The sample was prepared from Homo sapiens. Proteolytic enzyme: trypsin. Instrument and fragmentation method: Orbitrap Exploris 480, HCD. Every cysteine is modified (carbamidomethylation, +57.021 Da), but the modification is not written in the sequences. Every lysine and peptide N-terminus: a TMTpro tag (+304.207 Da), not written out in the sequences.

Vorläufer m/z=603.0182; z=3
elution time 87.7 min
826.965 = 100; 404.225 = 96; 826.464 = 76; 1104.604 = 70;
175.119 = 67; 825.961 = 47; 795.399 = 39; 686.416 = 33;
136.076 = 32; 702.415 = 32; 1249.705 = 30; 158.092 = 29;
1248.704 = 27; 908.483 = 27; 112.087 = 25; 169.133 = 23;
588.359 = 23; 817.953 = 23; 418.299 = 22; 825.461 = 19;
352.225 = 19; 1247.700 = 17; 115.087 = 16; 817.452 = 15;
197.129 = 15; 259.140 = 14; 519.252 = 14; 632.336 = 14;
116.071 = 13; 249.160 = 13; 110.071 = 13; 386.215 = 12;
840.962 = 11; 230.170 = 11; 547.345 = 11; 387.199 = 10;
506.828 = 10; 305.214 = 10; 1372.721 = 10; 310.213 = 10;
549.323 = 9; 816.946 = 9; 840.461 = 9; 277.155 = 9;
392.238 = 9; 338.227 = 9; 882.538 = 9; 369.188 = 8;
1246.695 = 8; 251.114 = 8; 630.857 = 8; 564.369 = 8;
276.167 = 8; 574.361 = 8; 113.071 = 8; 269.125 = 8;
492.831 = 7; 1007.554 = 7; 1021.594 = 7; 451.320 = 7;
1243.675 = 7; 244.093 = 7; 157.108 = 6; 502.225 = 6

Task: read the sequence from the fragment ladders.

The precursor ion (m/z 603.0182, charge 3+) has a neutral mass of 1806.033 Da.

y ions, from the C-terminus, starting at water plus a proton (19.018):
y1 175.119: +156.101 = R
y2 276.167: +101.048 = T
y3 404.225: +128.058 = Q
y4 519.252: +115.027 = D
y5 632.336: +113.084 = L/I
y6 795.399: +163.063 = Y
y7 908.483: +113.084 = L/I
y8 1007.554: +99.071 = V
y9 1104.604: +97.050 = P
Intact peptide (MH+) less the final y ion: 702.44 = a stretch that the mass alone does not identify

Take a proton (1.007) as the start and read the b series from the N-terminus:
b1 418.299: +417.292 = L/I with the terminal +304.21
b2 547.345: +129.046 = E

Joining the ladders at b 547.345 and y 1104.604: 156.10 = R

Peptide match LERPVIYIDQTR; calc. mass 1806.032 Da. The masses do not tell L from I, so that choice is not read from the ladders.

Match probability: 0.99
Fragment assignments: {"112.087": "Imm-R-NH3", "136.076": "Imm-Y", "157.108": "y1-H2O", "158.092": "y1-NH3", "169.133": "PV-CO internal", "175.119": "y1", "197.129": "PV internal", "244.093": "DQ internal", "249.160": "IY-CO internal", "259.140": "y2-NH3", "276.167": "y2", "277.155": "IY internal", "305.214": "cleaved tag", "310.213": "PVI internal", "352.225": "b3²⁺", "386.215": "y3-H2O", "387.199": "y3-NH3", "392.238": "b4-NH3²⁺", "404.225": "y3", "418.299": "b1", "502.225": "y4-NH3", "506.828": "b6²⁺", "519.252": "y4", "547.345": "b2", "588.359": "b7²⁺", "630.857": "y10²⁺", "632.336": "y5", "686.416": "b3-NH3", "702.415": "b9²⁺", "795.399": "y6", "882.538": "b5-NH3", "908.483": "y7", "1007.554": "y8", "1104.604": "y9", "1243.675": "y10-NH3", "1372.721": "y11-NH3"}